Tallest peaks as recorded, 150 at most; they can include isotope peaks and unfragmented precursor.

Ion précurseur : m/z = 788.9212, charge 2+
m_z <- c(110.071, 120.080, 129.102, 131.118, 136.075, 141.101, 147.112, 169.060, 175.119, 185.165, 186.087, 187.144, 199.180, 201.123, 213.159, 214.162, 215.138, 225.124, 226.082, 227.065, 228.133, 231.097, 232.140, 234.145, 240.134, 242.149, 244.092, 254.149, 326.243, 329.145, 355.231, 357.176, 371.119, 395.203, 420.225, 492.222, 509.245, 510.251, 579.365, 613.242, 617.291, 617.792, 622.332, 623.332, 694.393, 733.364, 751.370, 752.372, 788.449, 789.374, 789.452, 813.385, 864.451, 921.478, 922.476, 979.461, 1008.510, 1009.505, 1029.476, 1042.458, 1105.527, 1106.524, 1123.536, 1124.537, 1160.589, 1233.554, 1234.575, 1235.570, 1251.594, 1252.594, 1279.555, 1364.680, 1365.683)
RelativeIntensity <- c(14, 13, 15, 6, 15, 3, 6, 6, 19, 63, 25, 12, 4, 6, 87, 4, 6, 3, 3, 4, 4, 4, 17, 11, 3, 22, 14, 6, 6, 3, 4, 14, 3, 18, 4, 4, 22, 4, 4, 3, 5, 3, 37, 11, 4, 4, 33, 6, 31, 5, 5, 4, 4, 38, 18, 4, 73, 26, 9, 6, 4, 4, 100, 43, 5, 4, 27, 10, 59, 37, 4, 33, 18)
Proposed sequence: VLIQDSGLELNYGR (confidence 99%)
Chemical formula: C69H113N19O23
Calculated mass: 1575.8257 Da
Mass error: +1.4 ppm
Matched intensity: 79%
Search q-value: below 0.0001
Organism: Saccharomyces cerevisiae
Neutral mass: 1575.828 Da
Annotation:
m/z 175.119: y1
m/z 232.140: y2
m/z 395.203: y3
m/z 509.245: y4
m/z 622.332: y5
m/z 751.370: y6
m/z 864.451: y7
m/z 921.478: y8
m/z 1008.510: y9
m/z 1123.536: y10
m/z 1251.594: y11
m/z 1364.680: y12
m/z 213.159: b2
m/z 326.243: b3
m/z 492.222: y4-NH3
m/z 733.364: y6-H2O
m/z 1105.527: y10-H2O
m/z 1234.575: y11-NH3
m/z 617.291: y11-H2O++
m/z 185.165: a2
m/z 228.133: int. LN
m/z 242.149: int. IQ
m/z 244.092: int. QD
m/z 355.231: int. LIQ
m/z 357.176: int. IQD
m/z 136.075: imm Y
m/z 214.162: b2 iso1
m/z 510.251: y4 iso1
m/z 617.792: y11-H2O++ iso1
m/z 623.332: y5 iso1
m/z 752.372: y6 iso1
m/z 922.476: y8 iso1
m/z 1009.505: y9 iso1
m/z 1106.524: y10-H2O iso1
m/z 1124.537: y10 iso1
m/z 1235.570: y11-NH3 iso1
m/z 1252.594: y11 iso1
m/z 1365.683: y12 iso1

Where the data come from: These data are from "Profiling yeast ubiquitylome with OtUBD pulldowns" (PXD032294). The sample analysed here came from Saccharomyces cerevisiae. The sample: material: whole cell lysate, affinity pulldown eluate; medium: YPD; time: mid-exponential phase. Enzyme: trypsin. These spectra were measured on Q Exactive.